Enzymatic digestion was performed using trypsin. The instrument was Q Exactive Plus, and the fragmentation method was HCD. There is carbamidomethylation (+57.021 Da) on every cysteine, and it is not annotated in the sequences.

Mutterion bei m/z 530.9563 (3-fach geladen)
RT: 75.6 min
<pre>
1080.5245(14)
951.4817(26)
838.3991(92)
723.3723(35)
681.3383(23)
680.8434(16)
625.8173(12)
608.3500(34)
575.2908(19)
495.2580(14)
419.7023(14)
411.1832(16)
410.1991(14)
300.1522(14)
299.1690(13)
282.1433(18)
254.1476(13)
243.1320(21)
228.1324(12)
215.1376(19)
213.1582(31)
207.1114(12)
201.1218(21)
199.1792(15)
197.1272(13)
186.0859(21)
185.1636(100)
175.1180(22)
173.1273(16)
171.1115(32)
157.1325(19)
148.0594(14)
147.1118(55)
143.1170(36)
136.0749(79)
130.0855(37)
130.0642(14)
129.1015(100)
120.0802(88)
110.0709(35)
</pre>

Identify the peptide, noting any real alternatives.
IVQGLEIDDFSRAK
Assignment confidence: 99%

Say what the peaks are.
a2	185.1636
y1-H2O	129.1015
y7	838.3991
immonium F	120.0802
y1	147.1118
y1-NH3	130.0855
GL-CO internal	143.1170
y6	723.3723
y5	608.3500
GL internal	171.1115
b2	213.1582
y8	951.4817
y12-NH3++	681.3383
y2-NH3	201.1218
LE internal	243.1320
QG internal	186.0859
LE-CO internal	215.1376
GLE-H2O internal	282.1433
y12-H2O++	680.8434
GLE internal	300.1522
y9	1080.5245
y7++	419.7023
QGL internal	299.1690
y11++	625.8173
VQ internal	228.1324

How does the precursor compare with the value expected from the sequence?
The theoretical value, m/z 530.9544, yields a relative error of +3.6 ppm.

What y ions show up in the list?
y1, y5, y6, y7, y8, y9 and y11.

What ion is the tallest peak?
m/z 185.1636, ion a2, the first 2 residues (IV), charge 1+, minus CO.